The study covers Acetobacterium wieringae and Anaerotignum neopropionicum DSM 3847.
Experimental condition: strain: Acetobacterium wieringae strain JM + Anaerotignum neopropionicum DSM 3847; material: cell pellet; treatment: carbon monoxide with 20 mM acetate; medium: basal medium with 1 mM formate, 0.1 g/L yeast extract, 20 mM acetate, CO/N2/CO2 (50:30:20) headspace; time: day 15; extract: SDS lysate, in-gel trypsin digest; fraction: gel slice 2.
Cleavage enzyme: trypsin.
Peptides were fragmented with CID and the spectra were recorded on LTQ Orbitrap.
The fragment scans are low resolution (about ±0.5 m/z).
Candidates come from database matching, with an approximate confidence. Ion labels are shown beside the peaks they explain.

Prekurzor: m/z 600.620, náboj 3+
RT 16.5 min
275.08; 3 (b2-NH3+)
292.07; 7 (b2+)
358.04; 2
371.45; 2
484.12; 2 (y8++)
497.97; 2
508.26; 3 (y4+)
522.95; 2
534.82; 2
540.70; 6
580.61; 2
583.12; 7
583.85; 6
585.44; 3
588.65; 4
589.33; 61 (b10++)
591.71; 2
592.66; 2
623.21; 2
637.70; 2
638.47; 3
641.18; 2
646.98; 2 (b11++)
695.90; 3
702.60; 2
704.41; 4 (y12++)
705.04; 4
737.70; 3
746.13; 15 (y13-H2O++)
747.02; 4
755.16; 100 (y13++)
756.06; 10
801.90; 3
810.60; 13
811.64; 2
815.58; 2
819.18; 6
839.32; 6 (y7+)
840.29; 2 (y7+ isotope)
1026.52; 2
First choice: YQTQQALKTDDETMK
Confidence in the match: 0.99
Monoisotopic mass: 1798.8407 Da
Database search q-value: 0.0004
Termini: one end was not made by the enzyme
Residues whose order the peaks leave open: Y1-Q2, Q4-L7, T9-D10, E12-K15